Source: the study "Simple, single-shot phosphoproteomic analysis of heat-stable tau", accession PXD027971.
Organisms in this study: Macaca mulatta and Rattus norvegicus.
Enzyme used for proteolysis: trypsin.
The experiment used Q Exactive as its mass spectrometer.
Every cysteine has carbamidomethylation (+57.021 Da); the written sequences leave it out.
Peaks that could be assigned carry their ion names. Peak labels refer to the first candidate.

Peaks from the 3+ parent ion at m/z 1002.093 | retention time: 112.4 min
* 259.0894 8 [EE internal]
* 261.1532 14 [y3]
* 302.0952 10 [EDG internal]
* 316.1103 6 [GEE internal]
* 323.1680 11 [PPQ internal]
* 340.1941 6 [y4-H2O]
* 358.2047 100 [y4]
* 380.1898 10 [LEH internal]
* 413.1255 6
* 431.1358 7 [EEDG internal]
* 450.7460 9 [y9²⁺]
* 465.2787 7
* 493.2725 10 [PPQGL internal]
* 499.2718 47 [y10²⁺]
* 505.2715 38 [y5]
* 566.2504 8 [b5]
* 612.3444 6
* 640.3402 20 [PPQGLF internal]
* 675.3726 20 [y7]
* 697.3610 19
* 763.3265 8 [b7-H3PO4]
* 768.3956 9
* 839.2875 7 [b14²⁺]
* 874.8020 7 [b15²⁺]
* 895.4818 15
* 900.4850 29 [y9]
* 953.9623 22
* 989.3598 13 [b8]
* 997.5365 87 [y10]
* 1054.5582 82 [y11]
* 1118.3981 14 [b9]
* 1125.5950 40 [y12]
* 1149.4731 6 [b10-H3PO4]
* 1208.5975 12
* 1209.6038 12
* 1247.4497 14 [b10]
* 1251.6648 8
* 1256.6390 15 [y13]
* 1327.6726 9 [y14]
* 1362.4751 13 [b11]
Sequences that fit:
1. GELEHS[Phospho]QQEEDGEEAMAGPPQGLFPGGK (confidence 99%)
Explained intensity: 85%; Bond coverage: 15 of 27; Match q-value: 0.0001; Taxon: Rattus norvegicus; Residues the ladder does not order: G1-H5, S6-Q8, G12-E14, P20-Q21, G22-L23, G26-K28